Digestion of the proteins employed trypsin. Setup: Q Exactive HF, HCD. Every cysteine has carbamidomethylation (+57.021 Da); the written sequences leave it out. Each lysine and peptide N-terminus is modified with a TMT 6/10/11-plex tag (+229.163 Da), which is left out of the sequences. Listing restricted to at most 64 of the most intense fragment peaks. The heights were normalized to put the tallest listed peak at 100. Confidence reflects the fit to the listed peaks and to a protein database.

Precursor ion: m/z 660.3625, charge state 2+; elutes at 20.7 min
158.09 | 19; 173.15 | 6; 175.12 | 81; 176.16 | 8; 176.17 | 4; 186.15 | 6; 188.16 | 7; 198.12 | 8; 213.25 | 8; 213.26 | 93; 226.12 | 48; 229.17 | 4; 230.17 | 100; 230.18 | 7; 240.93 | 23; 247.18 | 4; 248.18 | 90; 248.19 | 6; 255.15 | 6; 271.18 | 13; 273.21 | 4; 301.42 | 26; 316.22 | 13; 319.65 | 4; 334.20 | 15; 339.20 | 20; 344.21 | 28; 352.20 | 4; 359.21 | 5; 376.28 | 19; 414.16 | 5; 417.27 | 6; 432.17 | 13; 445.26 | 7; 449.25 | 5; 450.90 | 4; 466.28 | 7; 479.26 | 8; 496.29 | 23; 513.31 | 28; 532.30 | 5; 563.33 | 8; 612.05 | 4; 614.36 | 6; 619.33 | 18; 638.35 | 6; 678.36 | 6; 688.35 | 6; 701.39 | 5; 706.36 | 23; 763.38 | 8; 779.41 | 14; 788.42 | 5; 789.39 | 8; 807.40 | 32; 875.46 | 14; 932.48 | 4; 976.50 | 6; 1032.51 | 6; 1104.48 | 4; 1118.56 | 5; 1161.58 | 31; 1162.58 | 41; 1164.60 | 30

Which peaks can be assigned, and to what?
ion	m/z
y1	175.12
y4	513.31
y5	614.36
y6	701.39
y7	788.42
y8	875.46
y9	976.50
b1	344.21
b2	445.26
b3	532.30
b4	619.33
b5	706.36
b6	807.40
b8	1032.51
y1-NH3	158.09
y2-NH3	271.18
y4-NH3	496.29
b5-H2O	688.35
b6-H2O	789.39
a1	316.22
a2	417.27
a5	678.36
a6	779.41
int(PQL)	339.20
cleaved tag	230.17

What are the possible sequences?
  NTSSSTPQLR (prob. 99%)

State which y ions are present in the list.
y1, y4, y5, y6, y7, y8 and y9.

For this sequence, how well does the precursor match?
The calculated value is m/z 660.3595, and the resulting error is +4.6 ppm.

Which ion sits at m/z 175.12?
At m/z 175.12: y1, corresponding to the last residue (R), charge 1+.